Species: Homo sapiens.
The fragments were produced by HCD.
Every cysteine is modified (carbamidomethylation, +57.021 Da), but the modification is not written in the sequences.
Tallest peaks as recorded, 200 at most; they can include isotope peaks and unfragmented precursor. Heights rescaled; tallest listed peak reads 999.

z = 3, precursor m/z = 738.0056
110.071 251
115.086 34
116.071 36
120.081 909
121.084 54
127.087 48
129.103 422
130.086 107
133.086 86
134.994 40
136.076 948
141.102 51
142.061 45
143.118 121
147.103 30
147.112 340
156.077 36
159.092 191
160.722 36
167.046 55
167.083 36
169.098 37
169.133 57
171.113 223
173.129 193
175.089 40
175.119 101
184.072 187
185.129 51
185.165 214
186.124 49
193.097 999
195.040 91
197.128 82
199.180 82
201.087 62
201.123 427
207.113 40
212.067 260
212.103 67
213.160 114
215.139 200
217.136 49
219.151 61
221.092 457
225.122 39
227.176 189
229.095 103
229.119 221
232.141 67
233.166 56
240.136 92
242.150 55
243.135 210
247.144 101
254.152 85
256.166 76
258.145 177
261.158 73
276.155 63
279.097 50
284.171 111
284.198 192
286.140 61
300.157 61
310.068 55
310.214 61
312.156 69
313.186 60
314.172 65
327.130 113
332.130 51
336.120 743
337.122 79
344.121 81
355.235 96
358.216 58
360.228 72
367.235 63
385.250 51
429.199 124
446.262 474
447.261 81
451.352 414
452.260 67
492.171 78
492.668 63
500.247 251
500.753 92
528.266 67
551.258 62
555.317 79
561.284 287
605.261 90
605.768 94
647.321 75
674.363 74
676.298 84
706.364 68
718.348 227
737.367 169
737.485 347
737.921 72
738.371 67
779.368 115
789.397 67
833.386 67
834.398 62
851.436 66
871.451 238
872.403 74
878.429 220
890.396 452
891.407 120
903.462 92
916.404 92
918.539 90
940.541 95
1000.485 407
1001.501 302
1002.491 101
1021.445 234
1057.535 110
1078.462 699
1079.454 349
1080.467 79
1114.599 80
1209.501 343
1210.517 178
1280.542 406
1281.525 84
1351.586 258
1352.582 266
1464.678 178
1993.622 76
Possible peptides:
#1 GYDLEAVLAAMGMGDAFSEHK - 99%
Chemical formula: C96H146N24O32S2; Monoisotopic mass: 2210.9976 Da; Precursor error: -1.2 ppm; Intensity explained: 56%; Bond coverage: 16 of 20; Protein match: Serpin B13 (SERPINB13, Q9UIV8); Residues whose order the peaks leave open: G1-Y2, L4-V7
Fragment ions:
147.112: y1 +K
284.171: y2 +H
207.113: y3++ +E
500.247: y4 +S
647.321: y5 +F
718.348: y6 +A
833.386: y7 +D
890.396: y8 +G
1021.445: y9 +M
1078.462: y10 +G
1209.501: y11 +M
605.261: y11++
1280.542: y12 +A
1351.586: y13 +A
676.298: y13++
1464.678: y14 +L
221.092: b2 +GY
336.120: b3 +D
129.103: y1-H2O
130.086: y1-NH3
872.403: y8-H2O
193.097: a2
143.118: int. AV-CO
171.113: int. AV
185.129: int. LA
185.165: int. VL-CO
201.087: int. EA
201.123: int. DL-CO
213.160: int. VL
215.139: int. LE-CO
225.122: int. LE-H2O
229.119: int. DL
243.135: int. LE
256.166: int. LAA
279.097: int. YD
284.198: int. AVL
300.157: int. EAV
314.172: int. LEA
355.235: int. AVLA
429.199: int. DLEA
110.071: Imm-H
120.081: Imm-F
136.076: Imm-Y
121.084: Imm-F iso1
337.122: b3 iso1
605.768: y11++ iso1
891.407: y8 iso1
1352.582: y13 iso1